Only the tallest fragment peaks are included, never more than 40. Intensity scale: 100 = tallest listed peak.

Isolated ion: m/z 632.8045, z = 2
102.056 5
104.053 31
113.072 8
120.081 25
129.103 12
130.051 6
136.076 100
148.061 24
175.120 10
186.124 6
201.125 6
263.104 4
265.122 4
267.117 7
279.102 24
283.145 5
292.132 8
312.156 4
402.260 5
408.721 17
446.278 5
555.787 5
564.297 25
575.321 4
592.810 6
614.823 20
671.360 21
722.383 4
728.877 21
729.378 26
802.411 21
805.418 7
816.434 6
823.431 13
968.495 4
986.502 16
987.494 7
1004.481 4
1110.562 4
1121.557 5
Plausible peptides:
1) IGKFEFTYME (confidence 99%)
PTMs: none
Molecular formula: C60H85N11O17S
Precursor error: +7.8 ppm
Matched intensity: 50%
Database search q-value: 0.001
Protein match: GTPase Obg (obg, A0A1M6FI30)
Observed mass: 1263.594 Da
Ion assignments: 148.061 -> y(1) +E, 279.102 -> y(2) +M, 446.278 -> b(4), 575.321 -> b(5) +E, 722.383 -> b(6) +F, 823.431 -> b(7) +T, 986.502 -> b(8) +Y, 130.051 -> y(1)-H2O, 968.495 -> b(8)-H2O, 186.124 -> internal GK, 102.056 -> imm. E, 104.053 -> imm. M, 120.081 -> imm. F, 136.076 -> imm. Y

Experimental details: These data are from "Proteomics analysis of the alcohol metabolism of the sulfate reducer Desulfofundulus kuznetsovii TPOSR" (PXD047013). Organism: Desulfofundulus sp. TPOSR. Sample details: strain: TPOSR (DSM 110707); genome: GCF_011393055.1; material: cells; treatment: lactate (20 mM) as electron donor; time: mid-exponential phase. Digestion was done with trypsin. Instrument: Orbitrap Exploris 480 (fragmentation by HCD).